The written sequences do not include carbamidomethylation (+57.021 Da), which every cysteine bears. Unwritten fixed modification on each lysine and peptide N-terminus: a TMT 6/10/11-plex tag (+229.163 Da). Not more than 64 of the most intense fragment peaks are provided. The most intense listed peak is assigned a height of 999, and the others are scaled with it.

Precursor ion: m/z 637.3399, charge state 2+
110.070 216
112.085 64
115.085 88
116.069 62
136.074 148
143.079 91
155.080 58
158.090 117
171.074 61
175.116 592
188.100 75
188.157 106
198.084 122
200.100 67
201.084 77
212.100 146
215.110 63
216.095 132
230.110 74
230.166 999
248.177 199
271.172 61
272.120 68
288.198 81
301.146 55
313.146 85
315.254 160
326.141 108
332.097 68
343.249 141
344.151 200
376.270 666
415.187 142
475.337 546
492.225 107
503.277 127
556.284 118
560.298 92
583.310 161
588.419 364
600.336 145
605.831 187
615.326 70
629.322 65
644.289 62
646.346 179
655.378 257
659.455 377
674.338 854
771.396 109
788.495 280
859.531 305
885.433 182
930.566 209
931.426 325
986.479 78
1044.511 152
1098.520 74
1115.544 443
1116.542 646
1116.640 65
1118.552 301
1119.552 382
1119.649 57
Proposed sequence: LCGNPNTLR
How sure: firm
PTMs: only the fixed ones
Error: -12.5 ppm
Matched intensity: 37%
Bonds covered: 8 of 8
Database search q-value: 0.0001
Protein: Tubulin-specific chaperone C (Tbcc, Q8VCN9)
Location: 213-221
Protein's organism: Mus musculus
Measured neutral mass: 1272.665 Da
Order not fixed by the main ion series: none
Annotation:
175.116,y_1
288.198,y_2
600.336,y_5
931.426,y_8
343.249,b_1
503.277,b_2
560.298,b_3
674.338,b_4
771.396,b_5
885.433,b_6
986.479,b_7
158.090,y_1-NH3
271.172,y_2-NH3
583.310,y_5-NH3
315.254,a_1
646.346,a_4
313.146,int. PNT
326.141,int. NPN
332.097,int. CGN
112.085,immonium R-NH3
230.166,tag ion

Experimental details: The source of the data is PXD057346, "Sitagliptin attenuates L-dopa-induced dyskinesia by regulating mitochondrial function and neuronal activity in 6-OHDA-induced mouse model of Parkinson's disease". Source organism: Mus musculus. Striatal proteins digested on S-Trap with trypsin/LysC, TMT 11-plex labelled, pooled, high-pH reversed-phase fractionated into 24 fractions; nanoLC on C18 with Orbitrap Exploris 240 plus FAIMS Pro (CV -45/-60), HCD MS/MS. The protein sample was treated with trypsin for digestion. Mass spectrometer: Orbitrap Exploris 240. Fragmentation method: HCD.